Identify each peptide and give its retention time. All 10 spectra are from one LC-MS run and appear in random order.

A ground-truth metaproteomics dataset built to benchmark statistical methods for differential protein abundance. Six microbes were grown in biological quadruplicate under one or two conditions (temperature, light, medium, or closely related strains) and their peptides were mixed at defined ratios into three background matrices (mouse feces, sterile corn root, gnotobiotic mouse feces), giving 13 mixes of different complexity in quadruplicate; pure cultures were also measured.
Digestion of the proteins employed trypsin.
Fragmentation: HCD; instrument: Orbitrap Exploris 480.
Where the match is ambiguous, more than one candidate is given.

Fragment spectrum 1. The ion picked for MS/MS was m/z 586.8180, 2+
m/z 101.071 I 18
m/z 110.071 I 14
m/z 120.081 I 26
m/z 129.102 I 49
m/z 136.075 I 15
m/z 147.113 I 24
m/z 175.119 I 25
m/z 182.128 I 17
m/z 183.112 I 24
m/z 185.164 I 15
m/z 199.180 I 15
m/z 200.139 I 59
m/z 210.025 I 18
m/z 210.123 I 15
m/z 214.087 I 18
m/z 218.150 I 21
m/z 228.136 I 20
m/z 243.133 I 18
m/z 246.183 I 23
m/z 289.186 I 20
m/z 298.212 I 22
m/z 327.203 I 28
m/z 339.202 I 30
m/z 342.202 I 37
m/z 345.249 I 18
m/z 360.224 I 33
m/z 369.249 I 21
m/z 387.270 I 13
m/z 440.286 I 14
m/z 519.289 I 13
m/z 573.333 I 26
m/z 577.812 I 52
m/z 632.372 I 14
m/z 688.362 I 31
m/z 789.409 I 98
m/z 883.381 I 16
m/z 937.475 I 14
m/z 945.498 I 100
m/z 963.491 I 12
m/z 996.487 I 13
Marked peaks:
* 175.119 = y1
* 387.270 = y3
* 573.333 = y5
* 688.362 = y6
* 789.409 = y7
* 945.498 = y9
* 228.136 = b2
* 210.123 = b2-H2O
* 101.071 = a1
* 200.139 = a2
* 577.812 = precursor-H2O++
Shortlist:
* QVGVTDADIVR	confident
Retention time: 64.6 min

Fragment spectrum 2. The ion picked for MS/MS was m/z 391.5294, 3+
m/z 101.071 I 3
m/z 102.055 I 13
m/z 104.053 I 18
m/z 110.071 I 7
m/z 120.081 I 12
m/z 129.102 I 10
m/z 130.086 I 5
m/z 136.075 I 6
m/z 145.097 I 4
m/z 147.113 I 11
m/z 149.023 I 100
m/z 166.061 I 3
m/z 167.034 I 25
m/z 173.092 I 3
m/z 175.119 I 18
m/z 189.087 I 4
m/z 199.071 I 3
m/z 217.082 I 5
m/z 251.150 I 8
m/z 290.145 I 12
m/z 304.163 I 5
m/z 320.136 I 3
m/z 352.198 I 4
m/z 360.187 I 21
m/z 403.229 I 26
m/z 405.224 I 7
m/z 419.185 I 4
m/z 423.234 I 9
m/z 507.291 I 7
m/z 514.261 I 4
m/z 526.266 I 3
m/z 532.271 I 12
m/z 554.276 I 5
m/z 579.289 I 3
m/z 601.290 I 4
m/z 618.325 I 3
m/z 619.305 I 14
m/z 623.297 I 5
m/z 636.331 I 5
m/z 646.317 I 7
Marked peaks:
* 175.119 = y1
* 290.145 = y2
* 403.229 = y3
* 532.271 = y4
* 619.305 = y5
* 251.150 = b2
* 352.198 = b3
* 423.234 = b4
* 554.276 = b5
* 514.261 = y4-H2O
* 601.290 = y5-H2O
* 405.224 = b4-H2O
* 623.297 = b6-H2O
* 102.055 = E immonium
* 104.053 = M immonium
* 110.071 = H immonium
Shortlist:
* IHTAMSELDR	confident
Retention time: 46.5 min

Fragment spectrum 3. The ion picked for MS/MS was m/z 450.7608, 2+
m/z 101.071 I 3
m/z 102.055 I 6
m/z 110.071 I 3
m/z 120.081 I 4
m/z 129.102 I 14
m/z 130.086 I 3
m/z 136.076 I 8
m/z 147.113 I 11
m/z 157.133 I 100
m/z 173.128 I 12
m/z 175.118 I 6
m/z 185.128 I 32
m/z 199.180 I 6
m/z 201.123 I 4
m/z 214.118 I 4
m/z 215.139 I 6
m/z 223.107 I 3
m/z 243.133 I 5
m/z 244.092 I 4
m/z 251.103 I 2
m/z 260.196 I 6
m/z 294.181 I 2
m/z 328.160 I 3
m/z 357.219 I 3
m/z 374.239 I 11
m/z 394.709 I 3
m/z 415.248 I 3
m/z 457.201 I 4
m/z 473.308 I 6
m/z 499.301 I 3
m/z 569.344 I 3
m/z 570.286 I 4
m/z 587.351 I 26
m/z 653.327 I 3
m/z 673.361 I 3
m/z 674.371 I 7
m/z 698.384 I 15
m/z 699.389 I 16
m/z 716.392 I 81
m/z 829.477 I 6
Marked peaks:
* 147.113 = y1
* 260.196 = y2
* 374.239 = y3
* 473.308 = y4
* 587.351 = y5
* 294.181 = y5++
* 716.392 = y6
* 829.477 = y7
* 185.128 = b2
* 129.102 = y1-H2O
* 130.086 = y1-NH3
* 698.384 = y6-H2O
* 157.133 = a2
* 214.118 = int NV
* 215.139 = int LE-CO
* 243.133 = int LE
* 244.092 = int EN
* 328.160 = int NVN
* 457.201 = int ENVN
* 102.055 = E immonium
Shortlist:
* ALENVNLK	confident
Retention time: 52.3 min

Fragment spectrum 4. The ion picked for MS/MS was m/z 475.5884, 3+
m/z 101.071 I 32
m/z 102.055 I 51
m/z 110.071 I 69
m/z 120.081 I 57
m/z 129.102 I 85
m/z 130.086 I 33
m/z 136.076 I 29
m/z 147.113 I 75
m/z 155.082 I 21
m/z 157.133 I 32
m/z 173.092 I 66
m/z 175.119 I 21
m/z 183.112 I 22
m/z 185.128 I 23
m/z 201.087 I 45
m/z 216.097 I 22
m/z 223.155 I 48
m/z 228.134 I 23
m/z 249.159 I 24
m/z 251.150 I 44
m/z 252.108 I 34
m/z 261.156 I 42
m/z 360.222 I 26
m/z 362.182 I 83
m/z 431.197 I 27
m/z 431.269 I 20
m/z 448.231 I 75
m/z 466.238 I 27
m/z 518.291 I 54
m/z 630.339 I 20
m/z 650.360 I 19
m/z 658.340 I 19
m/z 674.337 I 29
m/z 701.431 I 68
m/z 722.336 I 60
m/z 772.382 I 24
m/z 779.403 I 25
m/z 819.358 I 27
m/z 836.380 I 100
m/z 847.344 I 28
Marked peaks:
* 147.113 = y1
* 261.156 = y2
* 360.222 = y3
* 518.291 = y5
* 216.097 = b2
* 466.238 = b4
* 650.360 = b6
* 779.403 = b7
* 129.102 = y1-H2O
* 130.086 = y1-NH3
* 448.231 = b4-H2O
* 101.071 = Q immonium
* 102.055 = E immonium
* 110.071 = H immonium
Shortlist:
* TNLHIAEQSAVNK	confident
Retention time: 44.4 min

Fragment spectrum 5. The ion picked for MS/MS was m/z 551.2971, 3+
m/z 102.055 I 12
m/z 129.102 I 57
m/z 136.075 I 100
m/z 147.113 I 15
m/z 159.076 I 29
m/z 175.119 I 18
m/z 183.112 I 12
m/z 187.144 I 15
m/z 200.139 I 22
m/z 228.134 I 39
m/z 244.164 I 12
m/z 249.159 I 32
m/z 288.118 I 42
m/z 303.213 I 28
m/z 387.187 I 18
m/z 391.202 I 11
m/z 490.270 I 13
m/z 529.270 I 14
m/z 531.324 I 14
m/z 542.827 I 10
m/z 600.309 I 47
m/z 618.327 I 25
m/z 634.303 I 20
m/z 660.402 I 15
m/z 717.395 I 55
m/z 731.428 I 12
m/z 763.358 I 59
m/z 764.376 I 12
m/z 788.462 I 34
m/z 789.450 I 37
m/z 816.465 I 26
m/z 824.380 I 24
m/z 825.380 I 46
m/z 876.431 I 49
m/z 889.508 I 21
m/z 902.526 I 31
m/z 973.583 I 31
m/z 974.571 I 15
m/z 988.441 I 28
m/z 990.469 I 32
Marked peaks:
* 175.119 = y1
* 303.213 = y2
* 531.324 = y4
* 788.462 = y7
* 889.508 = y8
* 529.270 = b5
* 600.309 = b6
* 990.469 = b10-H2O
* 136.075 = Y immonium
Shortlist:
* RIGSDAYTGSLLDKR	confident
Probably mixed in: TGEVVQVM[+15.9949]PK (2+, m/z 552.29): y1 147.113, b2 159.076, y2 244.164, b3 288.118, b4 387.187, y3 391.202, y4 490.270, y5 618.327, y6 717.395, y7 816.465
Retention time: 56.0 min

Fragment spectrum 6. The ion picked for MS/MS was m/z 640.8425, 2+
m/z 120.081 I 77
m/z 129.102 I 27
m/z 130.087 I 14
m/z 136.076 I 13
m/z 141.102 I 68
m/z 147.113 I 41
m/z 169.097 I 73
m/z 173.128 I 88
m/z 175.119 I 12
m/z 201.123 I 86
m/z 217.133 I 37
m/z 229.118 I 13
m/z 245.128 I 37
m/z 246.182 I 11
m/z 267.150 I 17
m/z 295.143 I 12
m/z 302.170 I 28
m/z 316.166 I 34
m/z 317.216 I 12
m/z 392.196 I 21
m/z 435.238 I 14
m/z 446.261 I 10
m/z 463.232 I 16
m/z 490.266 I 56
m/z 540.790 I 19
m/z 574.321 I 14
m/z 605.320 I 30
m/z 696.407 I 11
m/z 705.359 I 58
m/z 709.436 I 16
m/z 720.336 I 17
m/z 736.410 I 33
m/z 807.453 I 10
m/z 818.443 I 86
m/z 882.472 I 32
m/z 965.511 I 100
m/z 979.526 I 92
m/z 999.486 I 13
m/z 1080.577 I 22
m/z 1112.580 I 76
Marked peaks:
* 147.113 = y1
* 246.182 = y2
* 317.216 = y3
* 446.261 = y4
* 574.321 = y5
* 705.359 = y6
* 818.443 = y7
* 965.511 = y8
* 1112.580 = y9
* 605.320 = y10++
* 169.097 = b2
* 316.166 = b3
* 463.232 = b4
* 129.102 = y1-H2O
* 130.087 = y1-NH3
* 141.102 = a2
* 435.238 = a4
* 217.133 = int PF-CO
* 245.128 = int PF
* 267.150 = int FF-CO
* 295.143 = int FF
* 392.196 = int PFF
* 120.081 = F immonium
Shortlist:
* APFFLMQEAVK	confident
Probably mixed in: SITPGEAFFAIK (2+, m/z 640.85): b2 201.123, b3 302.170, y6 696.407, y8 882.472, y9 979.526, y10 1080.577
Retention time: 102.9 min

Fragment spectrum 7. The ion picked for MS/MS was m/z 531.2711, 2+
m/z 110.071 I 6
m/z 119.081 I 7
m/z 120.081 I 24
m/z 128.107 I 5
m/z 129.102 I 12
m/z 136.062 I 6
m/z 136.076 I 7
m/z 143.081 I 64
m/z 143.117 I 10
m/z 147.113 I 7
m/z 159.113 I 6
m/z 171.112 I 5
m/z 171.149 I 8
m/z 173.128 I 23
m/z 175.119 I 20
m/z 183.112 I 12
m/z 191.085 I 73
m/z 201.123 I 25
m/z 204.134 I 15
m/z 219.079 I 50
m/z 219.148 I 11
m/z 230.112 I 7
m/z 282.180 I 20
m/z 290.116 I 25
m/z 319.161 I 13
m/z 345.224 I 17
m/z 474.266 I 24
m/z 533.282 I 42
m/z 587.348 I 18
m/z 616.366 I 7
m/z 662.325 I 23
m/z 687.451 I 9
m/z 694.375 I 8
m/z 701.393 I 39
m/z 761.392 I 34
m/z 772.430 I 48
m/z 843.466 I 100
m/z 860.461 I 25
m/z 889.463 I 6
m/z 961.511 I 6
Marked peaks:
* 175.119 = y1
* 345.224 = y3
* 474.266 = y4
* 587.348 = y5
* 701.393 = y6
* 772.430 = y7
* 843.466 = y8
* 219.079 = b2
* 290.116 = b3
* 191.085 = a2
* 143.081 = int AA
* 143.117 = int GL-CO
* 171.112 = int GL
Shortlist:
* SMAANLEGLR	confident
Retention time: 66.1 min

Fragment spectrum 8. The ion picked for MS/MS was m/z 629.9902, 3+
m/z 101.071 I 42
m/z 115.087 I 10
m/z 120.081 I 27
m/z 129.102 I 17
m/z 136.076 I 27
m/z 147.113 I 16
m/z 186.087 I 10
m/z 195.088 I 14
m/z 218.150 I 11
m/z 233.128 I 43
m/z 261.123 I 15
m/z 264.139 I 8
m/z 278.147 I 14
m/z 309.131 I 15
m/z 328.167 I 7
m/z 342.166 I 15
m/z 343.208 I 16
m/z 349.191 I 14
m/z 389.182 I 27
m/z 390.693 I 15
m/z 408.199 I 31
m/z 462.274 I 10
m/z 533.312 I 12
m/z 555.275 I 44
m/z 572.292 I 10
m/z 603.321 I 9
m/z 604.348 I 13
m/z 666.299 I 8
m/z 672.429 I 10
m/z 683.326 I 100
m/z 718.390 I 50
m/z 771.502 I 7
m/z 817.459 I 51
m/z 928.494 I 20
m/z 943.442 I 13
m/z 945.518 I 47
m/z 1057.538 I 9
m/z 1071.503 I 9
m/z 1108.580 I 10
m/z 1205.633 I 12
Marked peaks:
* 147.113 = y1
* 218.150 = y2
* 349.191 = y3
* 462.274 = y4
* 533.312 = y5
* 604.348 = y6
* 718.390 = y7
* 817.459 = y8
* 945.518 = y9
* 1108.580 = y10
* 1205.633 = y11
* 603.321 = y11++
* 195.088 = b2
* 309.131 = b3
* 408.199 = b4
* 683.326 = b6
* 342.166 = b6++
* 390.693 = b7++
* 943.442 = b8
* 1071.503 = b9
* 129.102 = y1-H2O
* 928.494 = y9-NH3
* 666.299 = b6-NH3
* 186.087 = int NA
* 233.128 = int PY-CO
* 261.123 = int PY
* 389.182 = int QPY
* 101.071 = Q immonium
* 120.081 = F immonium
* 136.076 = Y immonium
Shortlist:
* GHNVFQPYQVNAALMAK	confident
Retention time: 82.6 min

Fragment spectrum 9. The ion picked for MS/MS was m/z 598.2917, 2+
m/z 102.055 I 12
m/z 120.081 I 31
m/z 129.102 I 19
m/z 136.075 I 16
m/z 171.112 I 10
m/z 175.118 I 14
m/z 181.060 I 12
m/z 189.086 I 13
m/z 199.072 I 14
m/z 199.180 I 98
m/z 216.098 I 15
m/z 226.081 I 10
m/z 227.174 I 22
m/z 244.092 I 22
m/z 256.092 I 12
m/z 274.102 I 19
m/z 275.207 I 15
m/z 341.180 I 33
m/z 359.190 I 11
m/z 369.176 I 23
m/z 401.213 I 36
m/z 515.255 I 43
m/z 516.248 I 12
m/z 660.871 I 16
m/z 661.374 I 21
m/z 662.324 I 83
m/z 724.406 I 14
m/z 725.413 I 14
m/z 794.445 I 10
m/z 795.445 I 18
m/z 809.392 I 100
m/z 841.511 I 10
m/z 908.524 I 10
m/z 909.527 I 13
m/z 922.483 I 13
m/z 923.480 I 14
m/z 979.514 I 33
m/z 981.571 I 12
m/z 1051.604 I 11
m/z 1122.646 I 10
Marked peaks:
* 175.118 = y1
* 401.213 = y3
* 515.255 = y4
* 662.324 = y5
* 809.392 = y6
* 922.483 = y7
* 274.102 = b3
* 199.072 = b2-H2O
* 256.092 = b3-H2O
* 369.176 = b4-H2O
* 516.248 = b5-H2O
* 102.055 = a1
* 189.086 = a2
* 171.112 = int GL
* 120.081 = F immonium
* 923.480 = y7 isotope
Shortlist:
* ESGLFFNPER	confident
Retention time: 84.2 min

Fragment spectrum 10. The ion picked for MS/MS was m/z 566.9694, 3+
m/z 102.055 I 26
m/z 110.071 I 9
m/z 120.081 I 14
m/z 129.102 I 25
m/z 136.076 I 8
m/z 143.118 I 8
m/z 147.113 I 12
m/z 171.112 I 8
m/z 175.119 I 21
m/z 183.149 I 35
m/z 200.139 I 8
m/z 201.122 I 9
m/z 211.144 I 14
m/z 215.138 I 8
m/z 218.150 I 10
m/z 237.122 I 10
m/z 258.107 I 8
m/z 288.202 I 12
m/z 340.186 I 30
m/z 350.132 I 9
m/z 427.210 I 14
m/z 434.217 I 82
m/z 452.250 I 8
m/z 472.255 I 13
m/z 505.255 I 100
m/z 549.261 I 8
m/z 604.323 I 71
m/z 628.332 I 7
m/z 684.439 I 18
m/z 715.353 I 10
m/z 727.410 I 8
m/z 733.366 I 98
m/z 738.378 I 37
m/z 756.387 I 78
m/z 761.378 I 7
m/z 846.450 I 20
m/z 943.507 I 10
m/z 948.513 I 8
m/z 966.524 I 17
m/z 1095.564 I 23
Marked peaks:
* 175.119 = y1
* 434.217 = y4
* 505.255 = y5
* 604.323 = y6
* 733.366 = y7
* 846.450 = y8
* 943.507 = y9
* 472.255 = y9++
* 628.332 = b6
* 756.387 = b8
* 966.524 = b10
* 1095.564 = b11
* 715.353 = y7-H2O
* 738.378 = b8-H2O
* 948.513 = b10-H2O
* 102.055 = a1
* 143.118 = int AV-CO
* 171.112 = int AV
* 183.149 = int PI-CO
* 200.139 = int KA
* 211.144 = int PI
* 340.186 = int PIE
Shortlist:
* EAEKAVGAPIEVAGMAR	confident
Retention time: 69.2 min